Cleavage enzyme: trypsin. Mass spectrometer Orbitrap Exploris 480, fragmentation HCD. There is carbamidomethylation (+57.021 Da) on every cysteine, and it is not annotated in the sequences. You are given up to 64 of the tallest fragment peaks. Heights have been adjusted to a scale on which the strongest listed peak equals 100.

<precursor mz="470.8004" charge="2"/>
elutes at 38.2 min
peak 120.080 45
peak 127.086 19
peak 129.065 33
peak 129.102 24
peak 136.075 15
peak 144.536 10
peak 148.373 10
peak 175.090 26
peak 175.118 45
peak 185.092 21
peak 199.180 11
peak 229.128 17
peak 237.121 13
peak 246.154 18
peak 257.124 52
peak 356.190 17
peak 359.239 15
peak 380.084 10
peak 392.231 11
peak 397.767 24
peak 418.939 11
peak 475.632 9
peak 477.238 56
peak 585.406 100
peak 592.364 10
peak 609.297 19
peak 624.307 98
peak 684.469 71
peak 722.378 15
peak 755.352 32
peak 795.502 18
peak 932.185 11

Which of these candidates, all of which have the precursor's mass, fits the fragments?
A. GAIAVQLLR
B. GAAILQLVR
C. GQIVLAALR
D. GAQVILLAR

Selected: D, GAQVILLAR.

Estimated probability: 99%
Annotation: 585.406 (y(5)), 684.469 (y(6)), 257.124 (b(3)), 175.118 (y(1)), 129.065 (b(2)), 795.502 (y(7)-17), 246.154 (y(2)), 229.128 (a(3)), 356.190 (b(4)), 359.239 (y(3))